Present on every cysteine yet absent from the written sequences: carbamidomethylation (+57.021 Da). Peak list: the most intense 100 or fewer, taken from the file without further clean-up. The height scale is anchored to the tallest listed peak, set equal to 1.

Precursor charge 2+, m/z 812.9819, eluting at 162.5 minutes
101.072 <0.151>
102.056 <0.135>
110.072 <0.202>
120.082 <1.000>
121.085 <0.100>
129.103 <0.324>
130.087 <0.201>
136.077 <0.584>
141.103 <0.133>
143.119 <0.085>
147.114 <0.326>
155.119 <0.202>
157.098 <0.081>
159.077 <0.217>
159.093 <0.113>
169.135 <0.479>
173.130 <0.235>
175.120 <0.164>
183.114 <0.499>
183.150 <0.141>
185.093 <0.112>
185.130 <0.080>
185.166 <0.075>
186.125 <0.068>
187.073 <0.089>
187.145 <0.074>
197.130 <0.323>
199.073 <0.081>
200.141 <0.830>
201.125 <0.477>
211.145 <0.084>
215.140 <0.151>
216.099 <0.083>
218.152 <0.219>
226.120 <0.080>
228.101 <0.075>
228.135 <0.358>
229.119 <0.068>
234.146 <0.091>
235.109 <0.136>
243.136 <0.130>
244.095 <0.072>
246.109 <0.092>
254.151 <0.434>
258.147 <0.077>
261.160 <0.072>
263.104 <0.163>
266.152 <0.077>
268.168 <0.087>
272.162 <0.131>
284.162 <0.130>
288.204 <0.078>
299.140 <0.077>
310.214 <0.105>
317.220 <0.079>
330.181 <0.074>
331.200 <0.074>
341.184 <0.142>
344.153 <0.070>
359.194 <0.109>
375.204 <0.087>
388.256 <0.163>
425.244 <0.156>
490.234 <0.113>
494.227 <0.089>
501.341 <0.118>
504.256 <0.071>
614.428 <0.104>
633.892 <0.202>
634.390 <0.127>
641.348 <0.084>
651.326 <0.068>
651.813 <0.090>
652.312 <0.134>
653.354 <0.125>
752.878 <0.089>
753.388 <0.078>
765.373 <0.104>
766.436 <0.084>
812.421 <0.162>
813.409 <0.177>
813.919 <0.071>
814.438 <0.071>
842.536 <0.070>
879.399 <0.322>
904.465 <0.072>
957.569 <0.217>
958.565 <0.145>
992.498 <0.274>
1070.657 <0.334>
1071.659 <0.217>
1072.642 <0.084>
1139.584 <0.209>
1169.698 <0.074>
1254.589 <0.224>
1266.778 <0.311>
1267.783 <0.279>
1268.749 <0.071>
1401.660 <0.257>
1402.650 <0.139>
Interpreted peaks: 200.141 [y_2-H2O] | 183.114 [b_2-H2O] | 201.125 [b_2] | 254.151 [b_3-H2O] | 1070.657 [y_10] | 147.114 [y_1] | 129.103 [y_1-H2O] | 1266.778 [y_12] | 1267.783 [y_12 M+1] | 173.130 [a_2] | 218.152 [y_2] | 1071.659 [y_10 M+1] | 957.569 [y_9] | 633.892 [y_12^2] | 130.087 [y_1-NH3] | 388.256 [y_4] | 425.244 [PVLD internal] | 958.565 [y_9 M+1] | 341.184 [b_4-H2O] | 102.056 [immonium E] | 272.162 [b_3] | 284.162 [SPV internal] | 634.390 [y_12^2 M+1] | 653.354 [PVLDEV internal] | 501.341 [y_5] | 359.194 [b_4] | 310.214 [PVL internal] | 614.428 [y_6] | 246.109 [SAS internal] | 317.220 [y_3] | 266.152 [SPV-H2O internal] | 228.101 [SAS-H2O internal] | 331.200 [a_4] | 842.536 [y_8]
Leading candidate: LSASPVLDEVLLAVAK (prob. 99%)
Modified residues: none; Chemical formula: C74H129N17O23; Calculated mass: 1623.9447 Da; Intensity explained: 43%; Protein: Zinc metalloprotease (VPS70, A0A1D8PQI1); Observed mass: 1623.949 Da

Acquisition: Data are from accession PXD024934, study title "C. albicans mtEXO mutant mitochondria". The sample was obtained from Candida albicans. Protein digestion was performed with trypsin. Instrument and fragmentation method: LTQ Orbitrap Elite, HCD.